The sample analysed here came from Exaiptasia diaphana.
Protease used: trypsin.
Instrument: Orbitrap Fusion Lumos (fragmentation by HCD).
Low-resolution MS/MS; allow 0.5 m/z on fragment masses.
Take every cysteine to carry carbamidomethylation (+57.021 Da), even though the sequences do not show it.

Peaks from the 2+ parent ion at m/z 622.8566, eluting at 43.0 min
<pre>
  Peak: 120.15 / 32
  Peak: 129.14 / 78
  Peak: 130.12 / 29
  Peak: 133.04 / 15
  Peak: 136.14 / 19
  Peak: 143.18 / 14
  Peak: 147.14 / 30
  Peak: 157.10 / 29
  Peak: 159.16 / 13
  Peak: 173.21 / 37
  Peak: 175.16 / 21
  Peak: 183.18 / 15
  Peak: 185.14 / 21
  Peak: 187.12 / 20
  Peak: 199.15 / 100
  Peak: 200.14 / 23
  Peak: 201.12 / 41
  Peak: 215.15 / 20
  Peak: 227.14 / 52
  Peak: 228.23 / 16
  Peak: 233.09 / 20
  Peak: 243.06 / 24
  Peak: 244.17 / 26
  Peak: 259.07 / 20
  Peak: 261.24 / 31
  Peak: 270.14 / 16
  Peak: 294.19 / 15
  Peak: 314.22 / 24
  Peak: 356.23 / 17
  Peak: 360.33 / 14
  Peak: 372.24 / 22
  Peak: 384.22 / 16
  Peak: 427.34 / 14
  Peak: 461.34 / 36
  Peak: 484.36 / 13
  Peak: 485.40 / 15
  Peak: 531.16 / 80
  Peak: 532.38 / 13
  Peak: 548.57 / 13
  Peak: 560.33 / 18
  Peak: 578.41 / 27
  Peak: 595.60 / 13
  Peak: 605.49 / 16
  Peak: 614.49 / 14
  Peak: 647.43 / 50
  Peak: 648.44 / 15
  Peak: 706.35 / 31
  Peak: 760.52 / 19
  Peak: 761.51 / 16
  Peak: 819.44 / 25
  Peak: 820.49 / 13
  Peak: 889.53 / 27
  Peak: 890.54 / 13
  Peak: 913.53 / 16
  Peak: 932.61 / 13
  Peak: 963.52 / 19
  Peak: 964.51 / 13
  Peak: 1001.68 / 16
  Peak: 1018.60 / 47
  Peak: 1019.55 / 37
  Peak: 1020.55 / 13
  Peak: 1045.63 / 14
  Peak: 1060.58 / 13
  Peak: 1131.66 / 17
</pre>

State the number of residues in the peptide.
11 residues in total.

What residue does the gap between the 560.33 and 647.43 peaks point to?
Gap of 87.10 observed, consistent with residue mass 87.03 for serine (S).

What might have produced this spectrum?
ILEEISVTVNK
Match confidence: 99%

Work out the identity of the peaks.
y1-H2O at 129.14 | y1 at 147.14 | a2 at 199.15 | b2 at 227.14 | y2-NH3 at 244.17 | y2 at 261.24 | b3 at 356.23 | y3 at 360.33 | y4 at 461.34 | b4 at 485.40 | y5 at 560.33 | y6 at 647.43 | y6 isotope at 648.44 | y7 at 760.52 | y8 at 889.53 | y8 isotope at 890.54 | y9 at 1018.60 | y9 isotope at 1019.55 | y10 at 1131.66

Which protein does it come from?
Serine hydroxymethyltransferase (A0A913XLG8), residues 367 to 377.

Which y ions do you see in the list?
y1, y2, y3, y4, y5, y6, y7, y8, y9 and y10.